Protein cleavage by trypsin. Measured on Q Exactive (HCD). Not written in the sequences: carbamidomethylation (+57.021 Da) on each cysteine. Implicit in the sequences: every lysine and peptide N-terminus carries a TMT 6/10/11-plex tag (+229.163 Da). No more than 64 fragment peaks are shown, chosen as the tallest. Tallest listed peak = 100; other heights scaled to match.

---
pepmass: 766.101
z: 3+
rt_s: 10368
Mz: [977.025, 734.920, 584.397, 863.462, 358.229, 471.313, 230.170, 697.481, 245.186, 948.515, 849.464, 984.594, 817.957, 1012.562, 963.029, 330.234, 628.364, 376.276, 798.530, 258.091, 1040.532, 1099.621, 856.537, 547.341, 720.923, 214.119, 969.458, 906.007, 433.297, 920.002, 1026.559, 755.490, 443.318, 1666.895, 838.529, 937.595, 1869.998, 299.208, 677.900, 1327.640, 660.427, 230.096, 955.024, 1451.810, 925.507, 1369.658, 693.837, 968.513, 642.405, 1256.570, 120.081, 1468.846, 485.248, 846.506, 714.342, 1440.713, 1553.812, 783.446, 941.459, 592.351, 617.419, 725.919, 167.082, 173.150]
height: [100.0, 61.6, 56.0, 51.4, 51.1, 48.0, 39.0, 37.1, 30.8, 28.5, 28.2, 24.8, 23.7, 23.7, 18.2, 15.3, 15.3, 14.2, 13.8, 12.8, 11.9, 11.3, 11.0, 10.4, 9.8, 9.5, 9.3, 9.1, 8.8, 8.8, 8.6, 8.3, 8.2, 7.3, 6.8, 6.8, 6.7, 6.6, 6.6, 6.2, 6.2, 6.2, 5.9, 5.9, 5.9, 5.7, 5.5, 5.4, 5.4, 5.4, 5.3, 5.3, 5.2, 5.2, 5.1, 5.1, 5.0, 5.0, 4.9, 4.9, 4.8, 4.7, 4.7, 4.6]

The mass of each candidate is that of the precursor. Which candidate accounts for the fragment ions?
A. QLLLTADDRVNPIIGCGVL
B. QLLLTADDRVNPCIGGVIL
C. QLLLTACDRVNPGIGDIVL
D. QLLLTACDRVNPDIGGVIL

Answer: B

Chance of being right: 0.99
Assigned peaks:
| m/z | ion |
|---|---|
| 245.19 | y2 |
| 358.23 | b1 |
| 471.31 | b2 |
| 584.40 | b3 |
| 697.48 | b4 |
| 798.53 | b5 |
| 984.59 | b7 |
| 1099.62 | b8 |
| 628.36 | b9^2 |
| 677.90 | b10^2 |
| 734.92 | b11^2 |
| 783.45 | b12^2 |
| 863.46 | b13^2 |
| 920.00 | b14^2 |
| 948.52 | b15^2 |
| 977.03 | b16^2 |
| 1026.56 | b17^2 |
| 1451.81 | b11-NH3 |
| 725.92 | b11-H2O^2 |
| 968.51 | b16-NH3^2 |
| 330.23 | a1 |
| 443.32 | a2 |
| 214.12 | internal VN |
| 230.10 | internal PC-CO |
| 258.09 | internal PC |
| 485.25 | internal DRVN |
| 230.17 | whole tag |